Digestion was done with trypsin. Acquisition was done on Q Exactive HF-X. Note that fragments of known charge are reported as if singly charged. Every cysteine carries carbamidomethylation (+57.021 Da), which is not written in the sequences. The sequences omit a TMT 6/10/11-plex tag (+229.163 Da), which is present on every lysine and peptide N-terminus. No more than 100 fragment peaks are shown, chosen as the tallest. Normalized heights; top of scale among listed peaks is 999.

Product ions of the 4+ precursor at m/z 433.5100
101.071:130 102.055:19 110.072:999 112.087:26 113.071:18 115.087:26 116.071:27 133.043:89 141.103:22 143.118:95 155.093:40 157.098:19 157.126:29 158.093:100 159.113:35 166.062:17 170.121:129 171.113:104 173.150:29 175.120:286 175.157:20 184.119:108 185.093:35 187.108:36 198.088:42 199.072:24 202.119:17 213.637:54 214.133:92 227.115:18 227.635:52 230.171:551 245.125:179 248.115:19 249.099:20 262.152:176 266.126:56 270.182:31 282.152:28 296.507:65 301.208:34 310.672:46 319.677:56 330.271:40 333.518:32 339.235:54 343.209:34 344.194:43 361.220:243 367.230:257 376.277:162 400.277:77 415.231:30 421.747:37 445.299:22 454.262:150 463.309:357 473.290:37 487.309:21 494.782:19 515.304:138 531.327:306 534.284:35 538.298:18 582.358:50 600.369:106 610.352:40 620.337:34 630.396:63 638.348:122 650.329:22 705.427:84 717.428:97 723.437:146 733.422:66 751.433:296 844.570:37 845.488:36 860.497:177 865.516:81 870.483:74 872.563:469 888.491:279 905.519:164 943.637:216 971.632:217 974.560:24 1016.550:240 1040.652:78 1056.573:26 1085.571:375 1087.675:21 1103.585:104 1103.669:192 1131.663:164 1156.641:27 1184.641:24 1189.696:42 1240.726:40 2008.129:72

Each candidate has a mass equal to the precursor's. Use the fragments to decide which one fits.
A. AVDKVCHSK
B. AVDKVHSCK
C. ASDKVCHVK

The peptide is AVDKVCHSK (A). A count of matched b and y ions gives 9 for A, 6 for B and 2 for C.

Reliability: 99%
Annotation: 110.07 = imm H; 133.04 = imm C(cam); 230.17 = intact tag; 301.21 = b_1; 376.28 = y_1; 400.28 = b_2; 445.30 = y_2-H2O; 463.31 = y_2; 487.31 = a_3; 515.30 = b_3; 582.36 = y_3-H2O; 600.37 = y_3; 844.57 = a_4; 872.56 = b_4; 943.64 = a_5; 971.63 = b_5; 1103.67 = a_6; 1131.66 = b_6